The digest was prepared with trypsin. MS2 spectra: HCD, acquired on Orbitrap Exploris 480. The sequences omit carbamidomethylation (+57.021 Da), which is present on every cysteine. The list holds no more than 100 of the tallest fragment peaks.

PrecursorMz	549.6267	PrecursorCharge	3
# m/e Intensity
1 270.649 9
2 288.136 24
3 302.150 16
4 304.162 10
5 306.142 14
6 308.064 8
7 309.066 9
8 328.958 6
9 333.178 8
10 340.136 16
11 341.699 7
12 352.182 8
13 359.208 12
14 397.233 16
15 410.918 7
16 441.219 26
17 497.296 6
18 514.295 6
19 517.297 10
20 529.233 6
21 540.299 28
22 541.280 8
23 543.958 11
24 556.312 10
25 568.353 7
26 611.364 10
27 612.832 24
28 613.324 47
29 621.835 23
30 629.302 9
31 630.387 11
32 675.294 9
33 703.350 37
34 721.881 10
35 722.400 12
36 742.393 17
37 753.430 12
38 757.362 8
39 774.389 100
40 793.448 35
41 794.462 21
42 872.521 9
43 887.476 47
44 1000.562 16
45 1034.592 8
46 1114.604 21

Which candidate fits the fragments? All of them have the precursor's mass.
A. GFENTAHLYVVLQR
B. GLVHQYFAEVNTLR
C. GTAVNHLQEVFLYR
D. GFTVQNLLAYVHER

Choose D, GFTVQNLLAYVHER.

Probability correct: 0.99
Peak assignments:
ion	m/z
y2 +ER	304.162
y3 +H	441.219
y4 +V	540.299
y4++	270.649
y5 +Y	703.350
y5++	352.182
y6 +A	774.389
y7 +L	887.476
y8 +L	1000.562
y9 +N	1114.604
y10++ +Q	621.835
y12++ +TV	721.881
b3 +GFT	306.142
y6-NH3	757.362
y10-H2O++	612.832
y10-NH3++	613.324
b3-H2O	288.136
b6-H2O	629.302
b7-H2O	742.393
precursor-NH3+++	543.958